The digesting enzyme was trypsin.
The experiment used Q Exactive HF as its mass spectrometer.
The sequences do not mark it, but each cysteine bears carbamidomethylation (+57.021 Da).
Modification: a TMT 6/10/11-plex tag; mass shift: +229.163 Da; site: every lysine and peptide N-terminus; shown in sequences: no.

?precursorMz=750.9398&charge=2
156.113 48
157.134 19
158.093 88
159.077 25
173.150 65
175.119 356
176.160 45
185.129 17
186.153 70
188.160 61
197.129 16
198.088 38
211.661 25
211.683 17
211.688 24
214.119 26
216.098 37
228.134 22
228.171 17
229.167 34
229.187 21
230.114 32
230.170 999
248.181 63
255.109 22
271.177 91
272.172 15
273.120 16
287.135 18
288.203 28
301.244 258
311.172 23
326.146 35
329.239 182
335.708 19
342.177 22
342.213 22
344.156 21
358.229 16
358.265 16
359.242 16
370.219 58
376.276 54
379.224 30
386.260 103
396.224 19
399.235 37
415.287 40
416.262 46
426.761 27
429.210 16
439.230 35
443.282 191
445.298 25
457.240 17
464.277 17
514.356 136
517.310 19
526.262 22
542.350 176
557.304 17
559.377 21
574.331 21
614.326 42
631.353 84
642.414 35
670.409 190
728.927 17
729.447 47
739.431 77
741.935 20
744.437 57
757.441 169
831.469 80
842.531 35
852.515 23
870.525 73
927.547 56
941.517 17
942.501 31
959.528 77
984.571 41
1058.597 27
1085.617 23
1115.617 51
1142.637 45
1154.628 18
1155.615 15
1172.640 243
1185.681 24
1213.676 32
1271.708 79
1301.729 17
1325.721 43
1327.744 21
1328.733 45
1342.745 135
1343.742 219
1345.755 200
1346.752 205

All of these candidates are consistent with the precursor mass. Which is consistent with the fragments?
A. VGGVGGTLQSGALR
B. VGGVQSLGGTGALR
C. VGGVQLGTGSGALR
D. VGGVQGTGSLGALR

B (VGGVQSLGGTGALR).

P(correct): 99%
Identified fragments: internal AL-28 = 157.134, y1-17 = 158.093, internal GT = 159.077, y1 = 175.119, internal AL = 185.129, internal QS-18 = 198.088, internal GGV = 214.119, internal QS = 216.098, internal VQ = 228.134, internal TGA = 230.114, whole tag = 230.170, y2-17 = 271.177, internal GGTG = 273.120, internal GTGA = 287.135, y2 = 288.203, a1 = 301.244, b1 = 329.239, internal GGVQ = 342.177, y3-17 = 342.213, a2 = 358.265, y3 = 359.242, b2 = 386.260, y4-17 = 399.235, a3 = 415.287, y4 = 416.262, b3 = 443.282, a4 = 514.356, y5 = 517.310, b4 = 542.350, y6-17 = 557.304, y6 = 574.331, y7-17 = 614.326, y7 = 631.353, a5 = 642.414, b5 = 670.409, a6 = 729.447, b6-18 = 739.431, prec-18^2 = 741.935, y8 = 744.437, b6 = 757.441, y9 = 831.469, a7 = 842.531, b7-18 = 852.515, b7 = 870.525, b8 = 927.547, y10-18 = 941.517, y10-17 = 942.501, y10 = 959.528, b9 = 984.571, y11 = 1058.597, b10 = 1085.617, y12 = 1115.617, b11 = 1142.637, y13-18 = 1154.628, y13-17 = 1155.615, y13 = 1172.640, a12 = 1185.681, b12 = 1213.676